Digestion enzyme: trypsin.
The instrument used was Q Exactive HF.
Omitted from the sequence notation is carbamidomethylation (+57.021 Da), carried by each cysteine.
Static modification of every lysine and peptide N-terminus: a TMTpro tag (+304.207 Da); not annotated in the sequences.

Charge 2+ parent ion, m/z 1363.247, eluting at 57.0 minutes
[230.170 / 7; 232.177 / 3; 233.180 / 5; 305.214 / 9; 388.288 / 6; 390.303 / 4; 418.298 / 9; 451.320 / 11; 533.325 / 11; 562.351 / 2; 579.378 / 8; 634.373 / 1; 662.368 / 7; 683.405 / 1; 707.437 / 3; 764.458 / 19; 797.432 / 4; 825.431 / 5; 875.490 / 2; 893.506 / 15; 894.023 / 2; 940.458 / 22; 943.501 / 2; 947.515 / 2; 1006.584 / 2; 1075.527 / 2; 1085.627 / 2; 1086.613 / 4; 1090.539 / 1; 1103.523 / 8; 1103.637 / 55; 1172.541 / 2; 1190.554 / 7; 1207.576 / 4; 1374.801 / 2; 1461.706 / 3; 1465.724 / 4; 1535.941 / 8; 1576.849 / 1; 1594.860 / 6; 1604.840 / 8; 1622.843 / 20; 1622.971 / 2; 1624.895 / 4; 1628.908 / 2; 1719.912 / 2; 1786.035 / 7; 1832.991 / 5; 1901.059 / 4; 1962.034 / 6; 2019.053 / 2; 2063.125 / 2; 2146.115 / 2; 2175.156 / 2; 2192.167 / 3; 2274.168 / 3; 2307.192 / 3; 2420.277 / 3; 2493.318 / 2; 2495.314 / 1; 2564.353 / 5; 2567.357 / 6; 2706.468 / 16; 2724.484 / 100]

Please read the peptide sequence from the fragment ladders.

Given a precursor m/z of 1363.247 and a charge of 2+, the neutral mass equals 2724.479 Da.

y series (read from the C-terminus; start 19.018, water plus a proton):
y1 451.320: +432.302 = K(+304.21)
y2 579.378: +128.058 = Q
y3 707.437: +128.059 = Q
y4 764.458: +57.021 = G
y5 893.506: +129.048 = E
y6 1006.584: +113.078 = L/I
y7 1103.637: +97.053 = P
y8 1535.941: +432.304 = K(+304.21)
y9 1622.971: +87.030 = S
y10 1786.035: +163.064 = Y
y11 1901.059: +115.024 = D
Last y -> MH+ (whole peptide): 824.43 = a gap that this step does not resolve

The b-ion series, read from the N-terminus, with a start of 1.007 (one proton):
b1 418.298: +417.291 = L/I with the terminal +304.21
b2 533.325: +115.027 = D
b3 662.368: +129.043 = E
b4 825.431: +163.063 = Y
b5 940.458: +115.027 = D
b6 1103.523: +163.065 = Y
b7 1190.554: +87.031 = S
b8 1622.843: +432.289 = K(+304.21)
b9 1719.912: +97.069 = P
b10 1832.991: +113.079 = L/I
b11 1962.034: +129.043 = E
b12 2019.053: +57.019 = G
Last b ion to MH+ minus water: 688.42 = a gap that this step does not resolve

The peptide in the match is IDEYDYSKPIEGQQK, at 2724.479 Da by calculation. Caveat: nothing in these steps tells L from I.

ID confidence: confident, 99%
Annotation: {"1103.64": "y7", "940.46": "b5", "1622.84": "b8", "764.46": "y4", "893.51": "y5", "451.32": "y1", "533.33": "b2", "305.21": "intact tag", "418.30": "b1", "1604.84": "b8-18", "1103.52": "b6", "1535.94": "y8", "579.38": "y2", "1786.04": "y10", "662.37": "b3", "1190.55": "b7", "1962.03": "b11", "1594.86": "a8", "1832.99": "b10", "825.43": "b4", "797.43": "a4", "1086.61": "y7-17", "390.30": "a1", "1901.06": "y11", "707.44": "y3", "1085.63": "y7-18", "1075.53": "a6", "1622.97": "y9", "1172.54": "b7-18", "1006.58": "y6", "562.35": "y2-17", "2019.05": "b12", "1719.91": "b9", "2175.16": "y13-18", "875.49": "y5-18", "683.41": "YSK internal", "634.37": "a3"}